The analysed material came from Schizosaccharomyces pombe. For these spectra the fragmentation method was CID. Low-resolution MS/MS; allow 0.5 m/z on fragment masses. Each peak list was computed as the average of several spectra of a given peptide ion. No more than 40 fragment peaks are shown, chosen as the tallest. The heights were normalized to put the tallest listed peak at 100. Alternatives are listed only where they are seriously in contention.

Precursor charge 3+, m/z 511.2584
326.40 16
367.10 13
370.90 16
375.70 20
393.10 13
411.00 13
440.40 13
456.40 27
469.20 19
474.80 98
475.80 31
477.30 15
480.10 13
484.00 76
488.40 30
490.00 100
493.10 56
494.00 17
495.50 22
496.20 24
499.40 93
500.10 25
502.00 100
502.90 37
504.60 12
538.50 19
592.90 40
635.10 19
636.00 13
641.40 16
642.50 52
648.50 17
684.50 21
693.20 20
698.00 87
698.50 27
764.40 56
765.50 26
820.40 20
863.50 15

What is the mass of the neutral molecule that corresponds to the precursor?
1530.753 Da, which is the difference m/z − 1.00728 multiplied by 3.

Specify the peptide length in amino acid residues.
It has 13 residues.

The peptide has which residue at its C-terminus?
K, that is, lysine.

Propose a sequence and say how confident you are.
M(+15.99)TVAHLVEC(+57.02)QLSK
Match probability: 0.99

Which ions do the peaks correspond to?
375.70 b7-H2O 2+ | 592.90 y10 2+ | 635.10 y5 | 642.50 y11 2+ | 693.20 b12 2+ or y12 2+ | 764.40 y6 | 765.50 y6 isotope

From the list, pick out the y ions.
y5, y6, y10 and y11.

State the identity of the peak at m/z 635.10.
The signal at m/z 635.10 is annotated y5: the last 5 residues (CQLSK), charge 1+.

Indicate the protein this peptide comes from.
DNA-directed RNA polymerase II subunit RPB2 (rpb2, Q02061), residues 1010 to 1022.